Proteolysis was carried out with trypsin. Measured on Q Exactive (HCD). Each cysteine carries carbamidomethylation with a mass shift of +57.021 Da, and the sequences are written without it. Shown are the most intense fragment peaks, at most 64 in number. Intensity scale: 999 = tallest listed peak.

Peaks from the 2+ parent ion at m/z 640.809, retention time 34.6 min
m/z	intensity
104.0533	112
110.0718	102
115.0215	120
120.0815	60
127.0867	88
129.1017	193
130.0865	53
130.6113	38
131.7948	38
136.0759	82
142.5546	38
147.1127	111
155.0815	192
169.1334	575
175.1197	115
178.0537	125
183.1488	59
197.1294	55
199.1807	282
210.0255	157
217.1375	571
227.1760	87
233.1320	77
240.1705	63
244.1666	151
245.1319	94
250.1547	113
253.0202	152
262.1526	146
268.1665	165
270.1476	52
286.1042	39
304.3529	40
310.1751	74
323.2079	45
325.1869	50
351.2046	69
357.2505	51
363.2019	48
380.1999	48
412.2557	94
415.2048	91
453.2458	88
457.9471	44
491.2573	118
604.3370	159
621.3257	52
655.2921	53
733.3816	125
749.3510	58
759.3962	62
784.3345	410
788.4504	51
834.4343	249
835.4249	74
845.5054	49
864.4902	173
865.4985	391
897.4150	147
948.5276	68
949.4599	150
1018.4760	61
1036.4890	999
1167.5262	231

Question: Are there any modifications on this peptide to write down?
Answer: No, nothing to report.

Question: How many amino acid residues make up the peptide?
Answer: The peptide has 11 residues.

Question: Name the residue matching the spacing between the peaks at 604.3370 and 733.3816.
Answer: The observed gap, 129.0446, agrees with the residue mass of glutamate (E), 129.0426.

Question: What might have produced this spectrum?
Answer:
* IMSDTEIQTSR - firm, 99%

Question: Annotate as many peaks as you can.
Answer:
y1 +R 175.1197
y2 +S 262.1526
y3 +T 363.2019
y4 +Q 491.2573
y5 +I 604.3370
y6 +E 733.3816
y7 +T 834.4343
y8 +D 949.4599
y9 +S 1036.4890
y10 +M 1167.5262
b2 +IM 245.1319
y9-H2O 1018.4760
a2 217.1375
immonium M 104.0533